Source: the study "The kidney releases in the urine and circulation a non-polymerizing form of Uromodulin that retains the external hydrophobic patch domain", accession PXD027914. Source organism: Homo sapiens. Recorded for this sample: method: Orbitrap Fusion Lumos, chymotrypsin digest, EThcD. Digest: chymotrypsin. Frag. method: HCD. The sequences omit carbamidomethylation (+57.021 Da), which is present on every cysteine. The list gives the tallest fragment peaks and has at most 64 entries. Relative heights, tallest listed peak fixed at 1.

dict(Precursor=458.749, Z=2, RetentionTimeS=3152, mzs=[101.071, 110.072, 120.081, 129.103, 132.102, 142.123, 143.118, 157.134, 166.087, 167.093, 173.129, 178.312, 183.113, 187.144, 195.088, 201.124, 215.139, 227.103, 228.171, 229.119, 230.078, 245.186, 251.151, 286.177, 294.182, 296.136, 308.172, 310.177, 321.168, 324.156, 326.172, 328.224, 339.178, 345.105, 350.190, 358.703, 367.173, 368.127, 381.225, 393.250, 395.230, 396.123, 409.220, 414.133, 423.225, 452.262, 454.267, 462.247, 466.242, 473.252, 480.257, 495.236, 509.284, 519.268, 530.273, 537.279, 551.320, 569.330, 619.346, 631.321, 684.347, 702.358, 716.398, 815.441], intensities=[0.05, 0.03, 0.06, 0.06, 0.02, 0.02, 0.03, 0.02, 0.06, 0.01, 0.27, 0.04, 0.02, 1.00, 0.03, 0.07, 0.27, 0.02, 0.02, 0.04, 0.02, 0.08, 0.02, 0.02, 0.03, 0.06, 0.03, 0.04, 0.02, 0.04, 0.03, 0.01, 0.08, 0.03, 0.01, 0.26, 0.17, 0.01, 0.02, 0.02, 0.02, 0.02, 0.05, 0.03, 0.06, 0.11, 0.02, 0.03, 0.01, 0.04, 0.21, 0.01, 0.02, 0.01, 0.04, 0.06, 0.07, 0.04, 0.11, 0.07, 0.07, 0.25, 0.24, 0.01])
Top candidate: TLATGHLGF
Conf.: firm, 99%
Modified residues: none
Share of listed intensity explained: 49%
Backbone bonds with an ion: 6 of 8
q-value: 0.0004
Source protein: FRAS1-related extracellular matrix protein 2 (FREM2, Q5SZK8)
Protein positions: 1669-1677
Organism: Homo sapiens
Measured neutral mass: 915.483 Da
Specificity: one end was not made by the enzyme
Matched peaks: 110.072 immonium H; 120.081 immonium F; 166.087 y1; 167.093 internal-GH-CO; 187.144 a2; 195.088 internal-GH; 215.139 b2; 251.151 internal-HL; 286.177 b3; 296.136 internal-TGH; 308.172 internal-GHL; 367.173 internal-ATGH; 409.220 internal-TGHL; 473.252 y4; 530.273 y5; 631.321 y6; 684.347 y7-H2O; 702.358 y7; 815.441 y8